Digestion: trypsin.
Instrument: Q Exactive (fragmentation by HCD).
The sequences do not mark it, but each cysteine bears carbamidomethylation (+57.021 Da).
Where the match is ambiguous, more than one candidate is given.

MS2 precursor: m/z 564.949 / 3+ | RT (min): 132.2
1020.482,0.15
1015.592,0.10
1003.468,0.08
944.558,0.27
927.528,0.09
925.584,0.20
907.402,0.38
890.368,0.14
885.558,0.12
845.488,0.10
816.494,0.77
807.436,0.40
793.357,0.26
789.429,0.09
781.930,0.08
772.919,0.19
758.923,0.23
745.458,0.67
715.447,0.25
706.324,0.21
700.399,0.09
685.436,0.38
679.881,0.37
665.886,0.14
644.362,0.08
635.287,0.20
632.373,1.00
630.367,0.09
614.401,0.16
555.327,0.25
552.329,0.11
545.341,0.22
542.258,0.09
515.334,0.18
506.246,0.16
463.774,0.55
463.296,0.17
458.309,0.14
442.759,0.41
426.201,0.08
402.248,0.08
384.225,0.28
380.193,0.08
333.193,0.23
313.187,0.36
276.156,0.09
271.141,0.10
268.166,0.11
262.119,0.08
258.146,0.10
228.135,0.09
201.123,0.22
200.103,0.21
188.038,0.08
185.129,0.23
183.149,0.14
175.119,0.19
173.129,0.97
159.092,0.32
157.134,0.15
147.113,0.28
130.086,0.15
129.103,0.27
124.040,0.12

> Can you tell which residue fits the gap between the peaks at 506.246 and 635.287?
The gap comes to 129.041. The residue that fits is glutamate (E), residue mass 129.043.

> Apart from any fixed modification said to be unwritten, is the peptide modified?
No, nothing to report.

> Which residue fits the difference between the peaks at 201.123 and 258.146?
The gap is 57.023, which matches glycine (G), residue mass 57.021.

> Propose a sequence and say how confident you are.
* SIGSTGGLLNSAETEEK - 99%

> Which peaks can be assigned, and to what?
147.113 = y1; 276.156 = y2; 506.246 = y4; 635.287 = y5; 706.324 = y6; 793.357 = y7; 907.402 = y8; 1020.482 = y9; 201.123 = b2; 258.146 = b3; 129.103 = y1-H2O; 130.086 = y1-NH3; 890.368 = y8-NH3; 542.258 = b7-H2O; 173.129 = a2; 228.135 = int. GGL

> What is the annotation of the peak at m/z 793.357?
m/z 793.357 is identified as y7, representing the last 7 residues (SAETEEK), charge 1+.

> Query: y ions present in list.
y1, y2, y4, y5, y6, y7, y8 and y9.

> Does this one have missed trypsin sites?
There are none.